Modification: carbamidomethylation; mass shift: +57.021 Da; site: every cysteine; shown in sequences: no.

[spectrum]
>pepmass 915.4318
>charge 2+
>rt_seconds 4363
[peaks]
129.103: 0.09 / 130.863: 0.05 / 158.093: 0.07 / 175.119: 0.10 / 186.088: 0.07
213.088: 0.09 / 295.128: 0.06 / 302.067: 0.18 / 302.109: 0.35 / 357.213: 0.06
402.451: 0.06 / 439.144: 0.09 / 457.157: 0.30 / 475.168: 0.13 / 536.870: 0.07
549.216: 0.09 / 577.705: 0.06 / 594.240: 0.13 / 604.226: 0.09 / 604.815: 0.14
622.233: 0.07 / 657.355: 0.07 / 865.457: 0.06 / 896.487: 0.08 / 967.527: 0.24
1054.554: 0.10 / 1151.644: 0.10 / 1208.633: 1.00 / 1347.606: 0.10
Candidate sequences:
* ETEDFPGSAASSSIIYR, very likely
PTMs: none; Chemical formula: C79H120N20O30; Theoretical neutral mass: 1828.8479 Da; Precursor error: +0.6 ppm; Backbone bonds with an ion: 6 of 16; Measured neutral mass: 1828.849 Da; Residues the ladder does not order: E1-D4, P6-G7, A10-Y16
Peak identities: 1208.633 y12, 457.157 b4-H2O, 967.527 y9, 604.815 y12++, 475.168 b4, 594.240 a5, 1054.554 y10, 175.119 y1, 604.226 b5-H2O, 213.088 b2-H2O, 896.487 y8, 622.233 b5, 158.093 y1-NH3

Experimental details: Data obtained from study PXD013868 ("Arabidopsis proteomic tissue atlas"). Biological source: Arabidopsis thaliana. Sample conditions: strain: Columbia-0; genotype: wild type. Digest: trypsin. Fragment spectra were generated by HCD and measured on Q Exactive HF.